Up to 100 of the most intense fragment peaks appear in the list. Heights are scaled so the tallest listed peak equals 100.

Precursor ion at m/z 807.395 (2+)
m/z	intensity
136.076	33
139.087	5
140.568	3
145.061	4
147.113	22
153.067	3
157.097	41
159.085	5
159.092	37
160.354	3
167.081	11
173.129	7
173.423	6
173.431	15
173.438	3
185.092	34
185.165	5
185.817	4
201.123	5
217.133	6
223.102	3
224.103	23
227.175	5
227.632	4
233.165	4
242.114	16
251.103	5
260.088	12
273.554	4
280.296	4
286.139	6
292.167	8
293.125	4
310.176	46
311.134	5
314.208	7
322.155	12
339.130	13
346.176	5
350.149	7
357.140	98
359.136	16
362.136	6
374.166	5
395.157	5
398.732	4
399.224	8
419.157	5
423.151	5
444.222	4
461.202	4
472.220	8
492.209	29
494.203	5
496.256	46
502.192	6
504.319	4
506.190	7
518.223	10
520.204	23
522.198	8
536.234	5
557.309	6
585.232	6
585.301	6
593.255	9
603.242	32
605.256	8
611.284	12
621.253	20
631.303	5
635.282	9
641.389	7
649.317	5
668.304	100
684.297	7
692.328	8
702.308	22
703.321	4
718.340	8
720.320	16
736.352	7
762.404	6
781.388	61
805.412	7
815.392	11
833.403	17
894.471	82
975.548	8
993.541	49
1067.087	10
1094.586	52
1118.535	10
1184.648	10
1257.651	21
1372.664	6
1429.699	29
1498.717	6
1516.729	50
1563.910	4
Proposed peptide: PSGDYTVLIGDWYK (prob. 0.99)
Modifications: none; Theoretical neutral mass: 1612.7773 Da; Intensity explained: 81%; Backbone bonds with an ion: 13 of 13; From protein: Uncharacterized protein (BVRB_008230, A0A0J8B2U8); Organism: Beta vulgaris; Precursor neutral mass: 1612.775 Da; Order not fixed by the main ion series: none
Ions assigned: 136.076 -> immonium Y | 145.061 -> internal SG | 147.113 -> y1 | 157.097 -> a2 | 159.092 -> immonium W | 167.081 -> b2-H2O | 173.129 -> internal TV-CO | 185.092 -> b2 | 201.123 -> internal TV | 224.103 -> b3-H2O | 227.175 -> internal LI | 242.114 -> b3 | 260.088 -> internal SGD | 286.139 -> internal IGD | 292.167 -> y2-H2O | 310.176 -> y2 | 314.208 -> internal TVL | 322.155 -> internal WY-CO | 339.130 -> b4-H2O | 350.149 -> internal WY | 357.140 -> b4 | 359.136 -> internal GDW | 399.224 -> internal LIGD | 423.151 -> internal SGDY | 472.220 -> internal IGDW | 492.209 -> a5 | 496.256 -> y3 | 502.192 -> b5-H2O | 520.204 -> b5 | 522.198 -> internal GDWY | 593.255 -> a6 | 603.242 -> b6-H2O | 611.284 -> y4 | 621.253 -> b6 | 668.304 -> y5 | 692.328 -> a7 | 702.308 -> b7-H2O | 720.320 -> b7 | 781.388 -> y6 | 805.412 -> a8 | 815.392 -> b8-H2O | 833.403 -> b8 | 894.471 -> y7 | 993.541 -> y8 | 1094.586 -> y9 | 1118.535 -> b11 | 1257.651 -> y10 | 1429.699 -> y12 | 1498.717 -> y13-H2O | 1516.729 -> y13

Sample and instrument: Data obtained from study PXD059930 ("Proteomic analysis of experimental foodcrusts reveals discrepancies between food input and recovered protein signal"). Salmon, beef fat and beetroot were mixed in 20% steps (21 mixtures), cooked repeatedly in ceramic vessels and the charred foodcrust was sampled after the 1st, 5th and 9th cooking and after 52 days of burial. Proteomics tested how well the recovered proteins reflect the food input. This deposit holds a few food reference runs and a foodcrust run. Foodcrust extracted in 6 M GuHCl, reduced/alkylated (TCEP/CAA), SP3 bead clean-up, trypsin digestion, C18 ZipTip desalting; nanoLC C18 on Orbitrap Fusion, positive mode DDA top12, HCD. The protein sample was treated with trypsin for digestion. Instrument: Orbitrap Fusion; fragmentation: HCD.